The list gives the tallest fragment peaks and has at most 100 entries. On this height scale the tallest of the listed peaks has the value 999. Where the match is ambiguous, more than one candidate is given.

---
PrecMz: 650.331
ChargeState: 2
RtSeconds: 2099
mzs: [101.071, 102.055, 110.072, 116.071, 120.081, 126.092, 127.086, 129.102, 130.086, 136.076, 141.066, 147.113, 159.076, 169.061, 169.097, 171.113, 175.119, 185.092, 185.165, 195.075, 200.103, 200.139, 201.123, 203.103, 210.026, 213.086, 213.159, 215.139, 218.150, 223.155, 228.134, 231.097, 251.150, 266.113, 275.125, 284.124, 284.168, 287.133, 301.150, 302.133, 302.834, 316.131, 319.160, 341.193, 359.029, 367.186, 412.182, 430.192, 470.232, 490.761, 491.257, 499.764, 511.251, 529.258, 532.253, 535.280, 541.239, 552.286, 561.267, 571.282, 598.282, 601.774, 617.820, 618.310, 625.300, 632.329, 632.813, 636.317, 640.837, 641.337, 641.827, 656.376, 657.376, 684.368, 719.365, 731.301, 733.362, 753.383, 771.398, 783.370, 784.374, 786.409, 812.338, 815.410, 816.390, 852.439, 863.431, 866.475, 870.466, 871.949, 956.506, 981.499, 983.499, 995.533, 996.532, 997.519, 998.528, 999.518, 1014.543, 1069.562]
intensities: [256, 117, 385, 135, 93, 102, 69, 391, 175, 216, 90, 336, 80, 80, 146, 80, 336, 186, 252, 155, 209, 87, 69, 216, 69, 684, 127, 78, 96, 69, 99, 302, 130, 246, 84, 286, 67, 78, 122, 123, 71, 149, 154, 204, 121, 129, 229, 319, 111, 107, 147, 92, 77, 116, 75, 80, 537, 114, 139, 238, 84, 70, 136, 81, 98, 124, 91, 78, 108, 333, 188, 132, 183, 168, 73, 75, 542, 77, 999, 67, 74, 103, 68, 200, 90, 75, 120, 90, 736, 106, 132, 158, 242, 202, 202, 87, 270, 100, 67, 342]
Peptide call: [Acetyl]-TSAQVSLTEGHK
Assignment confidence: 0.75
Alternative assignments: another sequence or form (prob. 0.25)
Peak annotations: 771.398 y7, 870.466 y8, 213.086 b2-H2O, 129.102 y1-H2O, 110.072 Imm-H, 1069.562 y10, 147.113 y1, 430.192 b4, 231.097 b2, 284.124 b3-H2O, 998.528 y9, 101.071 Imm-Q, 571.282 y5, 412.182 b4-H2O, 203.103 a2, 200.103 internal AQ, 341.193 y3, 641.827 precursor-NH3 2+, 130.086 y1-NH3, 684.368 y6, 981.499 y9-NH3, 491.257 y9-NH3 2+, 116.071 a1, 302.133 b3, 102.055 Imm-E, 529.258 b5, 470.232 y4, 490.761 y9-H2O 2+, 228.134 internal QV, 499.764 y9 2+, 141.066 internal SA-H2O, 200.139 internal QV-CO, 598.282 b6-H2O, 159.076 internal SA, 535.280 y10 2+, 215.139 internal LT, 287.133 internal SAQ, 753.383 y7-H2O, 511.251 b5-H2O, 201.123 internal SL, 284.168 y2

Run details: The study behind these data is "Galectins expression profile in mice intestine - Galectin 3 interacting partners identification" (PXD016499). Sample origin: Mus musculus. Sample conditions: strain: C57BL/6; material: jejunum enterocytes. Digested with trypsin. Acquired with HCD fragmentation.